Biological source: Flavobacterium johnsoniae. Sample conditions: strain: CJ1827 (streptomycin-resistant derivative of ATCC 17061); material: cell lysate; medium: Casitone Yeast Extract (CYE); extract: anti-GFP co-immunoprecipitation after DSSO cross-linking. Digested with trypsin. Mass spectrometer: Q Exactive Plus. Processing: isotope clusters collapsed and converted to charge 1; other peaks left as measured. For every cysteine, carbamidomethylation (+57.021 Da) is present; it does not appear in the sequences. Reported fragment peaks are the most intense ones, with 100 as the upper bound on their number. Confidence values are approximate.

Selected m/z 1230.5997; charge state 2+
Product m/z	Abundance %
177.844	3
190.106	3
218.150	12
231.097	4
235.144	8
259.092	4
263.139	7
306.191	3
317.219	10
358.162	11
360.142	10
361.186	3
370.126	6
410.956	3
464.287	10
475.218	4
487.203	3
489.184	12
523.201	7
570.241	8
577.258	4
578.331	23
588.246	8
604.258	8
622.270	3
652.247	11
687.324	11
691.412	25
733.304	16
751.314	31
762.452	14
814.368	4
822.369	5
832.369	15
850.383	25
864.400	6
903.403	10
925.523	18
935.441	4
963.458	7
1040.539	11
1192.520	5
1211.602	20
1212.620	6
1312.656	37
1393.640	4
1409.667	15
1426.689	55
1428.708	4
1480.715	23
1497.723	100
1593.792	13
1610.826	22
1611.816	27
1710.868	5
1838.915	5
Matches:
- VYTEEEVLANTGNDYALNFVAK | firm
PTMs: none
Monoisotopic mass: 2459.1856 Da
Share of listed intensity explained: 84%
Bond coverage: 16 of 21
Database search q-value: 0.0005
Protein: Type I phosphodiesterase/nucleotide pyrophosphatase (Fjoh_0023, A5FP14)
Position in protein: 428-449
Fragment assignments: 218.150 -> y2, 231.097 -> int. TE, 235.144 -> a2, 259.092 -> int. EE, 263.139 -> b2, 317.219 -> y3, 358.162 -> int. EEV, 360.142 -> int. TEE, 361.186 -> int. NFV, 464.287 -> y4, 475.218 -> b4-H2O, 487.203 -> int. EEEV, 489.184 -> int. TEEE, 523.201 -> int. YTEE, 578.331 -> y5, 604.258 -> b5-H2O, 622.270 -> b5, 691.412 -> y6, 733.304 -> b6-H2O, 751.314 -> b6, 762.452 -> y7, 832.369 -> b7-H2O, 850.383 -> b7, 925.523 -> y8, 963.458 -> b8, 1040.539 -> y9, 1211.602 -> y11, 1312.656 -> y12, 1409.667 -> y13-NH3, 1426.689 -> y13, 1480.715 -> y14-NH3, 1497.723 -> y14, 1593.792 -> y15-NH3, 1610.826 -> y15, 1611.816 -> y15 M+1, 1838.915 -> y17